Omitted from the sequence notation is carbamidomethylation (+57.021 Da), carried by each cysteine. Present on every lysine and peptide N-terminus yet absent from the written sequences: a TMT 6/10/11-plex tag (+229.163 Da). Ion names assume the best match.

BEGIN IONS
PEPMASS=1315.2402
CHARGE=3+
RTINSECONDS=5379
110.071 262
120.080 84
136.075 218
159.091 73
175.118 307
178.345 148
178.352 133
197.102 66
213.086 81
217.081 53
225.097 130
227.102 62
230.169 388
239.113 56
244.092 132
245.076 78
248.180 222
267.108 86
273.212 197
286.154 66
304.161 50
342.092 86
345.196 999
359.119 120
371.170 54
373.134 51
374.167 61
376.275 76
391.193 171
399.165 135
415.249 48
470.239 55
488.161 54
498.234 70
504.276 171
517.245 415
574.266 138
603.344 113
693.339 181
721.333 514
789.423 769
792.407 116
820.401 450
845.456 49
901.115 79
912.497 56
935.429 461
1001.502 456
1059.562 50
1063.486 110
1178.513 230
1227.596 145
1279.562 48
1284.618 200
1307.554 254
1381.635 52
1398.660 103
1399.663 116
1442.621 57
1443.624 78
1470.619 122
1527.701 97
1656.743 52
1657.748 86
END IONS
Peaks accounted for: y1 +R 175.12, y2 +E 304.16, y3 +S 391.19, y4 +L 504.28, y5 +V 603.34, y6 +W 789.42, y8 +PD 1001.50, y10 +PE 1227.60, y11 +G 1284.62, y12 +N 1398.66, y13 +E 1527.70, y14 +E 1656.74, b1 +N(deam) 345.20, b3 +GD 517.25, b4 +G 574.27, b5 +F 721.33, b6 +V 820.40, b7 +D 935.43, b8 +Q 1063.49, b9 +D 1178.51, b10 +E 1307.55, b11 +Y 1470.62, y2-H2O 286.15, y3-NH3 374.17, y12-NH3 1381.64, a5 693.34, a6 792.41, a10 1279.56, a11 1442.62, internal SH-CO 197.10, internal PD 213.09, internal SE 217.08, internal SH 225.10, internal PE 227.10, internal HE-CO 239.11, internal DQ 244.09, internal DE 245.08, internal HE 267.11, internal DQD 359.12, internal QDE 373.13, internal PDW 399.17, internal DQDE 488.16, internal PDWV 498.23, imm. H 110.07, imm. F 120.08, imm. Y 136.08, imm. W 159.09, cleaved tag 230.17, y12 13C 1399.66, a11 13C 1443.62, y14 13C 1657.75
Plausible peptides:
1. N(deam)GDGFVDQDEYIADM(ox)FSHEENGPEPDWVLSER (90%)
2. N(deam)GDGFVDQDEYIADMFSH(ox)EENGPEPDWVLSER (10%)
Localization is not certain.
Precursor mass error: -0.5 ppm | Intensity explained: 88% | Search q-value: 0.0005 | Species: Homo sapiens | Measured neutral mass: 3942.699 Da

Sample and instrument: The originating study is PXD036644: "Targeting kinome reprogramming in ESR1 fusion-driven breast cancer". The study covers Homo sapiens and Mus musculus. Experimental condition: material: patient-derived xenograft tumor; clinical group: ER-positive breast cancer; fraction: 04. Digestion: trypsin. Fragmentation was carried out by HCD, with LTQ Orbitrap as the instrument.